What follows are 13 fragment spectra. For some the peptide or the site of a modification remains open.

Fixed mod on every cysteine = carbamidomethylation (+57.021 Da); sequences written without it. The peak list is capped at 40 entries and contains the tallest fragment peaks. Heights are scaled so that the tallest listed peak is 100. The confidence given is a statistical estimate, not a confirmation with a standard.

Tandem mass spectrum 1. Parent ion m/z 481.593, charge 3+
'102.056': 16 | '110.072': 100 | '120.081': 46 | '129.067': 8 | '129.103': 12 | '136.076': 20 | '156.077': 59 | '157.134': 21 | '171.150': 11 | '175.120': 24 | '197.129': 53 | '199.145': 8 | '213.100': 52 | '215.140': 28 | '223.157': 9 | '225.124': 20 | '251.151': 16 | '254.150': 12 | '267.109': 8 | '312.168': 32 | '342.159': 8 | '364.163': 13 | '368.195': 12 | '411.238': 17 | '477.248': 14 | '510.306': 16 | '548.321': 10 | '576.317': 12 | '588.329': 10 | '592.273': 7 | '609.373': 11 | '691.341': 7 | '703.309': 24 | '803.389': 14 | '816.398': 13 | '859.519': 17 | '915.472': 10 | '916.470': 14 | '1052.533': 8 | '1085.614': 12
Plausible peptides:
- ELDPEHLVVVVGH, firm, 99%
Mods: none; Explained intensity: 63%; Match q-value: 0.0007; Measured neutral mass: 1441.757 Da; Specificity: one end was not made by the enzyme
Marked peaks:
'102.056': 16 [a1] | '110.072': 100 [H immonium] | '120.081': 46 [?] | '129.067': 8 [?] | '129.103': 12 [?] | '136.076': 20 [?] | '156.077': 59 [y1] | '157.134': 21 [?] | '171.150': 11 [int. VV-CO] | '175.120': 24 [?] | '197.129': 53 [?] | '199.145': 8 [int. VV] | '213.100': 52 [y2] | '215.140': 28 [a2] | '223.157': 9 [int. HL-CO] | '225.124': 20 [b2-H2O] | '251.151': 16 [int. HL] | '254.150': 12 [?] | '267.109': 8 [int. EH] | '312.168': 32 [y3] | '342.159': 8 [?] | '364.163': 13 [int. PEH] | '368.195': 12 [?] | '411.238': 17 [y4] | '477.248': 14 [int. PEHL] | '510.306': 16 [y5] | '548.321': 10 [?] | '576.317': 12 [int. PEHLV] | '588.329': 10 [?] | '592.273': 7 [?] | '609.373': 11 [y6] | '691.341': 7 [?] | '703.309': 24 [b6-H2O] | '803.389': 14 [?] | '816.398': 13 [b7-H2O] | '859.519': 17 [y8] | '915.472': 10 [?] | '916.470': 14 [?] | '1052.533': 8 [?] | '1085.614': 12 [y10]

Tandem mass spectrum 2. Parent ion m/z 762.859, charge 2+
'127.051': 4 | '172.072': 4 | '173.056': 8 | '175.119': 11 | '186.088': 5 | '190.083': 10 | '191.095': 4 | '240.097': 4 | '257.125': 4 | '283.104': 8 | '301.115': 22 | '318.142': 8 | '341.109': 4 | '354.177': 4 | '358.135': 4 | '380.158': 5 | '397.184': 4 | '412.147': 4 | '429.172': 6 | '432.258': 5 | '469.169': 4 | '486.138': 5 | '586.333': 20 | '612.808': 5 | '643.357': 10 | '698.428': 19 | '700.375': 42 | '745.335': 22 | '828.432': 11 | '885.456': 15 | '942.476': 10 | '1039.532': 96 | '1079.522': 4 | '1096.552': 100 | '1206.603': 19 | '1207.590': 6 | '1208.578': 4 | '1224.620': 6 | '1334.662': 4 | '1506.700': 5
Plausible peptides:
- N(deam)GQQGPGGQGGPGGSLR, good, 90%
Mods: deamidation on N1; Explained intensity: 80%; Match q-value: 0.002; Measured neutral mass: 1523.703 Da
Marked peaks:
'127.051': 4 [?] | '172.072': 4 [?] | '173.056': 8 [b2] | '175.119': 11 [y1] | '186.088': 5 [int. GQ] | '190.083': 10 [?] | '191.095': 4 [?] | '240.097': 4 [?] | '257.125': 4 [int. QQ] | '283.104': 8 [b3-H2O] | '301.115': 22 [b3] | '318.142': 8 [?] | '341.109': 4 [?] | '354.177': 4 [?] | '358.135': 4 [?] | '380.158': 5 [?] | '397.184': 4 [int. PGGQG] | '412.147': 4 [b4-NH3] | '429.172': 6 [b4] | '432.258': 5 [y4] | '469.169': 4 [b5-NH3] | '486.138': 5 [?] | '586.333': 20 [y6] | '612.808': 5 [y14²⁺] | '643.357': 10 [y7] | '698.428': 19 [?] | '700.375': 42 [y8] | '745.335': 22 [?] | '828.432': 11 [y9] | '885.456': 15 [y10] | '942.476': 10 [y11] | '1039.532': 96 [y12] | '1079.522': 4 [y13-NH3] | '1096.552': 100 [y13] | '1206.603': 19 [y14-H2O] | '1207.590': 6 [y14-NH3] | '1208.578': 4 [?] | '1224.620': 6 [y14] | '1334.662': 4 [y15-H2O] | '1506.700': 5 [?]

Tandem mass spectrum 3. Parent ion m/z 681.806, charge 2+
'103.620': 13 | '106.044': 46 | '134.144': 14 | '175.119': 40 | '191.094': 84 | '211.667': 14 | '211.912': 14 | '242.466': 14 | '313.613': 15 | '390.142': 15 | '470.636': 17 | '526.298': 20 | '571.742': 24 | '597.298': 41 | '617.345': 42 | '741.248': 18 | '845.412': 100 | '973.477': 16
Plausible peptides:
- M(ox)NQQPSAQATDR, fair, 75%
Measured neutral mass: 1361.597 Da
Marked peaks:
'103.620': 13 [?] | '106.044': 46 [?] | '134.144': 14 [?] | '175.119': 40 [y1] | '191.094': 84 [?] | '211.667': 14 [?] | '211.912': 14 [?] | '242.466': 14 [?] | '313.613': 15 [?] | '390.142': 15 [b3] | '470.636': 17 [?] | '526.298': 20 [?] | '571.742': 24 [?] | '597.298': 41 [?] | '617.345': 42 [?] | '741.248': 18 [?] | '845.412': 100 [y8] | '973.477': 16 [y9]

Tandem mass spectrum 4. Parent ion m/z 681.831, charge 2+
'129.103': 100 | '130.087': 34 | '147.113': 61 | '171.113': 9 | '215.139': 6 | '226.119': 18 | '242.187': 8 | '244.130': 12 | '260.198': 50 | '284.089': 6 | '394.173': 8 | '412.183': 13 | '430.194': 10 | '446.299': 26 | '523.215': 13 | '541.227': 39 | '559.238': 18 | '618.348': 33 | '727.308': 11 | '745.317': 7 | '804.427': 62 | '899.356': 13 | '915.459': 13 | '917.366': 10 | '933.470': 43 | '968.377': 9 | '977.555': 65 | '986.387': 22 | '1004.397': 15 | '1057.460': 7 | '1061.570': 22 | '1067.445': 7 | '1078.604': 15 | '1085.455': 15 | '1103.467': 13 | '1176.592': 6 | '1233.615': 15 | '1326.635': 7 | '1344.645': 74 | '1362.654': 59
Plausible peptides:
- EGDKEWGDSVLK, firm, 99%
Mods: none; Explained intensity: 76%; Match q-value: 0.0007; Measured neutral mass: 1361.647 Da; Specificity: one end was not made by the enzyme
Marked peaks:
'129.103': 100 [y1-H2O] | '130.087': 34 [y1-NH3] | '147.113': 61 [y1] | '171.113': 9 [?] | '215.139': 6 [?] | '226.119': 18 [?] | '242.187': 8 [y2-H2O] | '244.130': 12 [int. DK] | '260.198': 50 [y2] | '284.089': 6 [b3-H2O] | '394.173': 8 [?] | '412.183': 13 [b4-H2O] | '430.194': 10 [b4] | '446.299': 26 [y4] | '523.215': 13 [?] | '541.227': 39 [b5-H2O] | '559.238': 18 [b5] | '618.348': 33 [y6] | '727.308': 11 [b6-H2O] | '745.317': 7 [b6] | '804.427': 62 [y7] | '899.356': 13 [b8-H2O] | '915.459': 13 [y8-H2O] | '917.366': 10 [b8] | '933.470': 43 [y8] | '968.377': 9 [?] | '977.555': 65 [?] | '986.387': 22 [b9-H2O] | '1004.397': 15 [b9] | '1057.460': 7 [?] | '1061.570': 22 [y9] | '1067.445': 7 [?] | '1078.604': 15 [?] | '1085.455': 15 [b10-H2O] | '1103.467': 13 [b10] | '1176.592': 6 [y10] | '1233.615': 15 [y11] | '1326.635': 7 [?] | '1344.645': 74 [?] | '1362.654': 59 [precursor]

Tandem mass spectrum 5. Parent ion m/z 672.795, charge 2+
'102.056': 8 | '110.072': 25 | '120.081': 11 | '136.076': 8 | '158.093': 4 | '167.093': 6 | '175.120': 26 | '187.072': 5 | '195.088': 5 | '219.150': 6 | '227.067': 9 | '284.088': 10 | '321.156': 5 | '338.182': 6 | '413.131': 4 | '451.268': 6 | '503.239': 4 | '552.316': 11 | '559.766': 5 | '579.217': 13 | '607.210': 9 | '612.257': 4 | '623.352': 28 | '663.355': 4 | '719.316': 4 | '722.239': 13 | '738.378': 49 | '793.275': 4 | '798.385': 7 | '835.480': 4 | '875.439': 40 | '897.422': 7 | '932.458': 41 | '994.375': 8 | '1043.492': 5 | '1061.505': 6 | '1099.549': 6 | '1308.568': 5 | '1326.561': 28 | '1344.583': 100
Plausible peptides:
- EN(-nh3)GEGHDATLYR, fair, 75%
Measured neutral mass: 1343.575 Da
Marked peaks:
'102.056': 8 [a1] | '110.072': 25 [H immonium] | '120.081': 11 [?] | '136.076': 8 [Y immonium] | '158.093': 4 [y1-NH3] | '167.093': 6 [int. GH-CO] | '175.120': 26 [y1] | '187.072': 5 [int. GE] | '195.088': 5 [int. GH] | '219.150': 6 [?] | '227.067': 9 [b2] | '284.088': 10 [b3] | '321.156': 5 [y2-NH3] | '338.182': 6 [y2] | '413.131': 4 [b4] | '451.268': 6 [y3] | '503.239': 4 [?] | '552.316': 11 [y4] | '559.766': 5 [y10²⁺] | '579.217': 13 [a6] | '607.210': 9 [b6] | '612.257': 4 [?] | '623.352': 28 [y5] | '663.355': 4 [?] | '719.316': 4 [?] | '722.239': 13 [b7] | '738.378': 49 [y6] | '793.275': 4 [b8] | '798.385': 7 [?] | '835.480': 4 [?] | '875.439': 40 [y7] | '897.422': 7 [?] | '932.458': 41 [y8] | '994.375': 8 [?] | '1043.492': 5 [y9-H2O] | '1061.505': 6 [y9] | '1099.549': 6 [?] | '1308.568': 5 [?] | '1326.561': 28 [?] | '1344.583': 100 [precursor]

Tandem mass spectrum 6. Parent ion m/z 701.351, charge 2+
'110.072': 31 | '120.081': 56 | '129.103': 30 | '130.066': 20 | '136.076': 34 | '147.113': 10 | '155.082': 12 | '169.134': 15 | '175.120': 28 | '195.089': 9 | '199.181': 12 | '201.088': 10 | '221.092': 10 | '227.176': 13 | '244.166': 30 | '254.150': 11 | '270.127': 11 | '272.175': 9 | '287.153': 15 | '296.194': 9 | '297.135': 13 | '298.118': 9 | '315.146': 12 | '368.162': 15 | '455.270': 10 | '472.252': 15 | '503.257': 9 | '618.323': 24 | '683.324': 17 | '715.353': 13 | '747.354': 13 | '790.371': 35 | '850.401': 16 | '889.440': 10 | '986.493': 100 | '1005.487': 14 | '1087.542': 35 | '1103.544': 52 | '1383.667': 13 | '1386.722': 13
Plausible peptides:
- EAAGLDELVSPSGR as its M+1 isotope, speculative, 30%
Measured neutral mass: 1400.687 Da (M+1 peak)
Marked peaks:
'110.072': 31 [?] | '120.081': 56 [?] | '129.103': 30 [?] | '130.066': 20 [?] | '136.076': 34 [?] | '147.113': 10 [?] | '155.082': 12 [?] | '169.134': 15 [?] | '175.120': 28 [y1] | '195.089': 9 [?] | '199.181': 12 [?] | '201.088': 10 [b2] | '221.092': 10 [?] | '227.176': 13 [?] | '244.166': 30 [?] | '254.150': 11 [?] | '270.127': 11 [?] | '272.175': 9 [?] | '287.153': 15 [?] | '296.194': 9 [?] | '297.135': 13 [?] | '298.118': 9 [?] | '315.146': 12 [?] | '368.162': 15 [?] | '455.270': 10 [?] | '472.252': 15 [?] | '503.257': 9 [y5] | '618.323': 24 [?] | '683.324': 17 [?] | '715.353': 13 [?] | '747.354': 13 [?] | '790.371': 35 [?] | '850.401': 16 [?] | '889.440': 10 [?] | '986.493': 100 [?] | '1005.487': 14 [?] | '1087.542': 35 [?] | '1103.544': 52 [?] | '1383.667': 13 [?] | '1386.722': 13 [?]

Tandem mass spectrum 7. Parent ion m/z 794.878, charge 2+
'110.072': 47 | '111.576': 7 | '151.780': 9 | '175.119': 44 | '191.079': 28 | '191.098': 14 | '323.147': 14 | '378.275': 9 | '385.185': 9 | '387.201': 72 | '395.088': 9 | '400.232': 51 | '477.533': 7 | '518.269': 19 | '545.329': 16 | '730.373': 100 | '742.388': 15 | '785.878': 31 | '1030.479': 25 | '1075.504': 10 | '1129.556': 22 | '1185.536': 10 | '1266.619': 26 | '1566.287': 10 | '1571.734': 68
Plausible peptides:
- QGHHVTGIEQDPDR, good, 90%
Mods: none; Explained intensity: 43%; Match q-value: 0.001; Measured neutral mass: 1587.741 Da; Specificity: one end was not made by the enzyme
Marked peaks:
'110.072': 47 [H immonium] | '111.576': 7 [?] | '151.780': 9 [?] | '175.119': 44 [y1] | '191.079': 28 [?] | '191.098': 14 [?] | '323.147': 14 [b3] | '378.275': 9 [?] | '385.185': 9 [?] | '387.201': 72 [y3] | '395.088': 9 [?] | '400.232': 51 [?] | '477.533': 7 [?] | '518.269': 19 [?] | '545.329': 16 [?] | '730.373': 100 [?] | '742.388': 15 [?] | '785.878': 31 [precursor-H2O²⁺] | '1030.479': 25 [y9] | '1075.504': 10 [?] | '1129.556': 22 [y10] | '1185.536': 10 [b11-NH3] | '1266.619': 26 [y11] | '1566.287': 10 [?] | '1571.734': 68 [?]

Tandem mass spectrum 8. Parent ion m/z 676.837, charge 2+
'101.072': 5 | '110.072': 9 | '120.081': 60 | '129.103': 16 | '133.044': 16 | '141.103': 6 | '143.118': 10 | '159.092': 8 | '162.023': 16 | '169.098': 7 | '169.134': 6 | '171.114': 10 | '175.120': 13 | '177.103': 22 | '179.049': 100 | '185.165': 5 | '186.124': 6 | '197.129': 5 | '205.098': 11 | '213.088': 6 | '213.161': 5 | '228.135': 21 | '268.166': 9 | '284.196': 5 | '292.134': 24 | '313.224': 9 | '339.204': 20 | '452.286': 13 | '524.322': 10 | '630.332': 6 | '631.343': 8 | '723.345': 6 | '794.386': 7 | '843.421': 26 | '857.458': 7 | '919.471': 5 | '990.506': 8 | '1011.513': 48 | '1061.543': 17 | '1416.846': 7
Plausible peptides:
- GFFDAGKPVAAIC, firm, 99%
Mods: only the fixed ones; Explained intensity: 59%; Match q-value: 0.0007; Measured neutral mass: 1351.659 Da; Specificity: one end was not made by the enzyme
Marked peaks:
'101.072': 5 [?] | '110.072': 9 [?] | '120.081': 60 [F immonium] | '129.103': 16 [?] | '133.044': 16 [C(cam) immonium] | '141.103': 6 [?] | '143.118': 10 [int. VA-CO] | '159.092': 8 [?] | '162.023': 16 [?] | '169.098': 7 [?] | '169.134': 6 [int. PV-CO] | '171.114': 10 [int. VA] | '175.120': 13 [?] | '177.103': 22 [a2] | '179.049': 100 [y1] | '185.165': 5 [?] | '186.124': 6 [int. GK] | '197.129': 5 [int. PV] | '205.098': 11 [b2] | '213.088': 6 [?] | '213.161': 5 [?] | '228.135': 21 [?] | '268.166': 9 [int. PVA] | '284.196': 5 [?] | '292.134': 24 [y2] | '313.224': 9 [?] | '339.204': 20 [int. PVAA] | '452.286': 13 [int. PVAAI] | '524.322': 10 [?] | '630.332': 6 [y6] | '631.343': 8 [?] | '723.345': 6 [b7] | '794.386': 7 [?] | '843.421': 26 [?] | '857.458': 7 [?] | '919.471': 5 [b9] | '990.506': 8 [b10] | '1011.513': 48 [?] | '1061.543': 17 [b11] | '1416.846': 7 [?]

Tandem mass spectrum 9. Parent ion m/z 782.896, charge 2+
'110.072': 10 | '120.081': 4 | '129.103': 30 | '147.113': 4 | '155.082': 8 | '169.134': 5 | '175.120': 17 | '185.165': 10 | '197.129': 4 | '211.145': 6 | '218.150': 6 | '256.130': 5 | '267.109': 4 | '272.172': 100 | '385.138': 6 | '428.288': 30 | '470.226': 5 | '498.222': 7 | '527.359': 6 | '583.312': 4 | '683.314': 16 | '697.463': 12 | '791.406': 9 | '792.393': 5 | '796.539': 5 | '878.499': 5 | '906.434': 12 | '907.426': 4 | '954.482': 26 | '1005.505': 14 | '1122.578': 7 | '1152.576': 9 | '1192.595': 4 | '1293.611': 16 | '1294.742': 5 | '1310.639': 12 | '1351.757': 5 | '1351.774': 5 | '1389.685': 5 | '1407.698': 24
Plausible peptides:
- GPDDLLPYHLGDPR, fair, 65%
Measured neutral mass: 1563.777 Da
Marked peaks:
'110.072': 10 [H immonium] | '120.081': 4 [?] | '129.103': 30 [?] | '147.113': 4 [?] | '155.082': 8 [b2] | '169.134': 5 [?] | '175.120': 17 [y1] | '185.165': 10 [?] | '197.129': 4 [?] | '211.145': 6 [int. LP] | '218.150': 6 [?] | '256.130': 5 [?] | '267.109': 4 [?] | '272.172': 100 [y2] | '385.138': 6 [b4] | '428.288': 30 [?] | '470.226': 5 [a5] | '498.222': 7 [b5] | '527.359': 6 [?] | '583.312': 4 [?] | '683.314': 16 [int. PYHLGD] | '697.463': 12 [?] | '791.406': 9 [?] | '792.393': 5 [?] | '796.539': 5 [?] | '878.499': 5 [?] | '906.434': 12 [?] | '907.426': 4 [?] | '954.482': 26 [y8] | '1005.505': 14 [?] | '1122.578': 7 [?] | '1152.576': 9 [?] | '1192.595': 4 [?] | '1293.611': 16 [b12] | '1294.742': 5 [?] | '1310.639': 12 [?] | '1351.757': 5 [?] | '1351.774': 5 [?] | '1389.685': 5 [?] | '1407.698': 24 [?]

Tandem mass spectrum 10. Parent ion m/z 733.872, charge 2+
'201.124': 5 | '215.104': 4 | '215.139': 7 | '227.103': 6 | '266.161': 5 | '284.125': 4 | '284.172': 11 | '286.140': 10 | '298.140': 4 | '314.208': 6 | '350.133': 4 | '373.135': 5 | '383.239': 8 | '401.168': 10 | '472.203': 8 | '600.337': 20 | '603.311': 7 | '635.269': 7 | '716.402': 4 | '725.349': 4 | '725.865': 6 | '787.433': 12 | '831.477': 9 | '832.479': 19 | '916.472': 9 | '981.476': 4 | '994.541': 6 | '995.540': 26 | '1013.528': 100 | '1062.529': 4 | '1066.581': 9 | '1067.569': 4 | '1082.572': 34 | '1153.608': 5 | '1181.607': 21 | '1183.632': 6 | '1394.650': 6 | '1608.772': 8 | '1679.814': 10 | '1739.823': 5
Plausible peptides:
- ADVDAYVSYVVHK as its M+1 isotope, firm, 99%
Mods: none; Explained intensity: 27%; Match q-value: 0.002; Measured neutral mass: 1465.729 Da (M+1 peak)
Marked peaks:
'201.124': 5 [?] | '215.104': 4 [?] | '215.139': 7 [?] | '227.103': 6 [?] | '266.161': 5 [y2-H2O] | '284.125': 4 [?] | '284.172': 11 [y2] | '286.140': 10 [b3] | '298.140': 4 [?] | '314.208': 6 [?] | '350.133': 4 [?] | '373.135': 5 [?] | '383.239': 8 [y3] | '401.168': 10 [b4] | '472.203': 8 [b5] | '600.337': 20 [?] | '603.311': 7 [?] | '635.269': 7 [b6] | '716.402': 4 [?] | '725.349': 4 [?] | '725.865': 6 [?] | '787.433': 12 [?] | '831.477': 9 [y7] | '832.479': 19 [y7 M+1] | '916.472': 9 [?] | '981.476': 4 [?] | '994.541': 6 [y8] | '995.540': 26 [y8 M+1] | '1013.528': 100 [?] | '1062.529': 4 [?] | '1066.581': 9 [?] | '1067.569': 4 [?] | '1082.572': 34 [?] | '1153.608': 5 [?] | '1181.607': 21 [?] | '1183.632': 6 [?] | '1394.650': 6 [?] | '1608.772': 8 [?] | '1679.814': 10 [?] | '1739.823': 5 [?]

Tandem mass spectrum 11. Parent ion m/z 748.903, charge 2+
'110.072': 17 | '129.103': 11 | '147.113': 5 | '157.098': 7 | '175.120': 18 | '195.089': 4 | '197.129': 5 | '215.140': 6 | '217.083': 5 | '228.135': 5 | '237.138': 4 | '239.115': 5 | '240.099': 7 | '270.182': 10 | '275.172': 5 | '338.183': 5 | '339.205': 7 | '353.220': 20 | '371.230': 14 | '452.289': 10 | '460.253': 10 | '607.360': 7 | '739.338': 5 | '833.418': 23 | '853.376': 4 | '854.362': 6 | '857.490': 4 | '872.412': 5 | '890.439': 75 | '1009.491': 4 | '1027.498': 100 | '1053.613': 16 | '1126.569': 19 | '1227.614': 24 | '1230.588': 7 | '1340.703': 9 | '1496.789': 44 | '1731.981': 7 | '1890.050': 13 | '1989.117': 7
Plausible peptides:
- GVITVHGPFEGLDR, good, 90%
Mods: none; Explained intensity: 80%; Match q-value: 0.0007; Measured neutral mass: 1495.791 Da
Marked peaks:
'110.072': 17 [H immonium] | '129.103': 11 [a2] | '147.113': 5 [?] | '157.098': 7 [b2] | '175.120': 18 [y1] | '195.089': 4 [int. HG] | '197.129': 5 [int. IT-H2O] | '215.140': 6 [int. IT] | '217.083': 5 [?] | '228.135': 5 [?] | '237.138': 4 [int. VH] | '239.115': 5 [?] | '240.099': 7 [?] | '270.182': 10 [b3] | '275.172': 5 [?] | '338.183': 5 [int. TVH] | '339.205': 7 [?] | '353.220': 20 [b4-H2O] | '371.230': 14 [b4] | '452.289': 10 [b5-H2O] | '460.253': 10 [y4] | '607.360': 7 [b6] | '739.338': 5 [?] | '833.418': 23 [y7] | '853.376': 4 [?] | '854.362': 6 [?] | '857.490': 4 [?] | '872.412': 5 [?] | '890.439': 75 [y8] | '1009.491': 4 [y9-H2O] | '1027.498': 100 [y9] | '1053.613': 16 [?] | '1126.569': 19 [y10] | '1227.614': 24 [y11] | '1230.588': 7 [?] | '1340.703': 9 [y12] | '1496.789': 44 [precursor] | '1731.981': 7 [?] | '1890.050': 13 [?] | '1989.117': 7 [?]

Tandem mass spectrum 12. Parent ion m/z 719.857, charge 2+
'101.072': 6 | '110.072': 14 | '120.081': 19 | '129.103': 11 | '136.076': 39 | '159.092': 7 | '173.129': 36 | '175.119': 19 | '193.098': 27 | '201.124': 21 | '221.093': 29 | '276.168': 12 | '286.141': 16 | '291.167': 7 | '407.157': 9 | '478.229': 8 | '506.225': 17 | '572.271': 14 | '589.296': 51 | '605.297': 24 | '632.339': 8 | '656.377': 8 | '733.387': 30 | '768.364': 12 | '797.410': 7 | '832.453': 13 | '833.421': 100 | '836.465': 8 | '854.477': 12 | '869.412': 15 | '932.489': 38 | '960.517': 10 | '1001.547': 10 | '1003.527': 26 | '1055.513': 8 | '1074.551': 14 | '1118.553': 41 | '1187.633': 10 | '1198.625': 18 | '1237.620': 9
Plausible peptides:
- GYVDAVIMPSETR as its M+1 isotope, firm, 99%
Mods: none; Explained intensity: 59%; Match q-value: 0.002; Measured neutral mass: 1437.699 Da (M+1 peak)
Marked peaks:
'101.072': 6 [?] | '110.072': 14 [?] | '120.081': 19 [?] | '129.103': 11 [?] | '136.076': 39 [Y immonium] | '159.092': 7 [?] | '173.129': 36 [?] | '175.119': 19 [y1] | '193.098': 27 [a2] | '201.124': 21 [?] | '221.093': 29 [b2] | '276.168': 12 [y2] | '286.141': 16 [int. VDA] | '291.167': 7 [?] | '407.157': 9 [?] | '478.229': 8 [a5] | '506.225': 17 [b5] | '572.271': 14 [y5-NH3] | '589.296': 51 [y5] | '605.297': 24 [b6] | '632.339': 8 [?] | '656.377': 8 [?] | '733.387': 30 [?] | '768.364': 12 [?] | '797.410': 7 [?] | '832.453': 13 [?] | '833.421': 100 [y7] | '836.465': 8 [?] | '854.477': 12 [?] | '869.412': 15 [?] | '932.489': 38 [y8] | '960.517': 10 [?] | '1001.547': 10 [?] | '1003.527': 26 [y9] | '1055.513': 8 [?] | '1074.551': 14 [?] | '1118.553': 41 [y10] | '1187.633': 10 [?] | '1198.625': 18 [?] | '1237.620': 9 [?]

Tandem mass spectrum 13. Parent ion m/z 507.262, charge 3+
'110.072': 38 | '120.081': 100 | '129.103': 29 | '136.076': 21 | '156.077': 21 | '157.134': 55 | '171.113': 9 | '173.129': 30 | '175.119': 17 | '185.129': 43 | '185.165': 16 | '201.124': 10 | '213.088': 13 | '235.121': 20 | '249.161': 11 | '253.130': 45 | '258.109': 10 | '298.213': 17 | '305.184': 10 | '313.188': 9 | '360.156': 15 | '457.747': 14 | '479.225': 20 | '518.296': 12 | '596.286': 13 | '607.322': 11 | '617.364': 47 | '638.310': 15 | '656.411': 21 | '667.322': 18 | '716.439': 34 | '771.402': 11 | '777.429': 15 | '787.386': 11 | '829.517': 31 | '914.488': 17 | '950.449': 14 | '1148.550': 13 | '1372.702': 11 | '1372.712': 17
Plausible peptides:
- TVGLPTYAFQHER as its M+1 isotope, fair, 75%
Measured neutral mass: 1518.764 Da (M+1 peak)
Marked peaks:
'110.072': 38 [H immonium] | '120.081': 100 [F immonium] | '129.103': 29 [?] | '136.076': 21 [Y immonium] | '156.077': 21 [?] | '157.134': 55 [?] | '171.113': 9 [?] | '173.129': 30 [a2] | '175.119': 17 [y1] | '185.129': 43 [?] | '185.165': 16 [?] | '201.124': 10 [b2] | '213.088': 13 [?] | '235.121': 20 [?] | '249.161': 11 [?] | '253.130': 45 [?] | '258.109': 10 [?] | '298.213': 17 [?] | '305.184': 10 [?] | '313.188': 9 [?] | '360.156': 15 [?] | '457.747': 14 [?] | '479.225': 20 [?] | '518.296': 12 [?] | '596.286': 13 [?] | '607.322': 11 [?] | '617.364': 47 [?] | '638.310': 15 [?] | '656.411': 21 [?] | '667.322': 18 [?] | '716.439': 34 [?] | '771.402': 11 [?] | '777.429': 15 [?] | '787.386': 11 [y6] | '829.517': 31 [?] | '914.488': 17 [?] | '950.449': 14 [y7] | '1148.550': 13 [y9] | '1372.702': 11 [?] | '1372.712': 17 [?]

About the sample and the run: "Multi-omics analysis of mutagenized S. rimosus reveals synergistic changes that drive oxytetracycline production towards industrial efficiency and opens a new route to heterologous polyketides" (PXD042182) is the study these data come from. The sample under study is from Streptomyces rimosus subsp. rimosus. The proteins had been digested by trypsin. MS/MS acquired on Q Exactive HF. Fragments with a clear isotope pattern were recalculated as singly charged ions.